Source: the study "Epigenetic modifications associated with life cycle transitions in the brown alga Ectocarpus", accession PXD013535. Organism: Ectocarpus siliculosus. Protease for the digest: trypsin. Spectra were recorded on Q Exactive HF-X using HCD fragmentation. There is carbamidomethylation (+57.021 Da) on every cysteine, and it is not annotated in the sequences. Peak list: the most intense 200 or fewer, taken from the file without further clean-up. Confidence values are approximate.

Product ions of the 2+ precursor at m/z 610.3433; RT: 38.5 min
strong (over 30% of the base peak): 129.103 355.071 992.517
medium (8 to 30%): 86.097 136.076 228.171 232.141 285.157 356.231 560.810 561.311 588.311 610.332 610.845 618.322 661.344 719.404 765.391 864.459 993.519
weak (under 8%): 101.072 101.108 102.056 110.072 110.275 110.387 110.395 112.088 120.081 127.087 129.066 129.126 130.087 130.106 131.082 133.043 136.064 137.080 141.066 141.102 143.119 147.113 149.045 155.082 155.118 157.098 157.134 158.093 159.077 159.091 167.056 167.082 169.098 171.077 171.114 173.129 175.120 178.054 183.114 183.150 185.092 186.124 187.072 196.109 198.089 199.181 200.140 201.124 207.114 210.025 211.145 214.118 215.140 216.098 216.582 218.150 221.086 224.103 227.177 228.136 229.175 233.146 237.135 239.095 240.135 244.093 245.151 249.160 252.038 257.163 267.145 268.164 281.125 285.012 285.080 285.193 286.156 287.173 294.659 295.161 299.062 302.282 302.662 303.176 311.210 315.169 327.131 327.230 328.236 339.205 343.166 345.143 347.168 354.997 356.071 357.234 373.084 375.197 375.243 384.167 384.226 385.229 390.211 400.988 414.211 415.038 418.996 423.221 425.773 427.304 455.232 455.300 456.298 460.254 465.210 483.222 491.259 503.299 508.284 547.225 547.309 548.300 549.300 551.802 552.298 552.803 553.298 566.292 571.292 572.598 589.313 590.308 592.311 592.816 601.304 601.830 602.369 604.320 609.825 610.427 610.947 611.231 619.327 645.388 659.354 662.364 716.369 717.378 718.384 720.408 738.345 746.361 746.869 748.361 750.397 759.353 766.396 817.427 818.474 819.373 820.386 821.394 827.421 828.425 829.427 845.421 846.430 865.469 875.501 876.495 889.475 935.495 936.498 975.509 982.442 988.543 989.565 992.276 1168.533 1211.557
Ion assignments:
y10: 992.517
y2: 232.141
y7: 765.391
y11(2+): 560.810
y10 iso1: 993.519
y11(2+) iso1: 561.311
y8: 864.459
y6: 618.322
b2: 228.171
Imm-L/I: 86.097
b4: 356.231
y7 iso1: 766.396
y1: 175.120
y9: 935.495
Imm-F: 120.081
y8 iso1: 865.469
b5: 455.300
internal-GAV: 228.136
y6 iso1: 619.327
a5: 427.304
internal-KGA: 257.163
b2-NH3: 211.145
b10: 988.543
a4: 328.236
y9 iso1: 936.498
b6: 602.369
b3: 285.193
y3: 347.168
y11-NH3(2+): 552.298
b4 iso1: 357.234
Imm-R-NH3: 112.088
y1-NH3: 158.093
y2 iso1: 233.146
y11-H2O(2+): 551.802
b4-NH3: 339.205
b3-NH3: 268.164
y4: 460.254
Imm-K: 101.108
p-NH3(2+): 601.830
y7-NH3: 748.361
y11-NH3(2+) iso1: 552.803
b2 iso1: 229.175
Proposed sequence: VKGAVFGTIDGR (very strong)
Precursor mass error: -0.0 ppm
Matched intensity: 38%
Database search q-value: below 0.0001
Taxon: Ectocarpus siliculosus
Order not shown by the fragments: G7-T8